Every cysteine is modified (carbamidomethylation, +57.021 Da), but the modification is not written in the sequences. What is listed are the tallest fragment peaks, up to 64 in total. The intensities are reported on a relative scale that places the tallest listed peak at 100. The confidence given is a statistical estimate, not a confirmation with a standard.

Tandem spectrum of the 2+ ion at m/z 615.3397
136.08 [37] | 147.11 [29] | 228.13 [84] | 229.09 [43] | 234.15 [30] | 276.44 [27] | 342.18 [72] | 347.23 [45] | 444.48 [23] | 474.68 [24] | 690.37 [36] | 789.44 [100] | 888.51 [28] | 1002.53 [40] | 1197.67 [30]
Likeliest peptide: INNVVDDIISK
Confidence in the match: 0.99
Molecular formula: C53H92N14O19 | Precursor error: -1.2 ppm | Residues whose order the peaks leave open: I1-N2, D6-I8
Annotation:
136.08 [37] = ? | 147.11 [29] = y1 | 228.13 [84] = b2 | 229.09 [43] = int(NN) | 234.15 [30] = y2 | 276.44 [27] = ? | 342.18 [72] = b3 | 347.23 [45] = y3 | 444.48 [23] = ? | 474.68 [24] = ? | 690.37 [36] = y6 | 789.44 [100] = y7 | 888.51 [28] = y8 | 1002.53 [40] = y9 | 1197.67 [30] = ?

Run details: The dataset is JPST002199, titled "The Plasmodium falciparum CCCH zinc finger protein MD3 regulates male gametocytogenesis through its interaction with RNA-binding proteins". The enzyme used for digestion was trypsin. Fragmentation technique: HCD.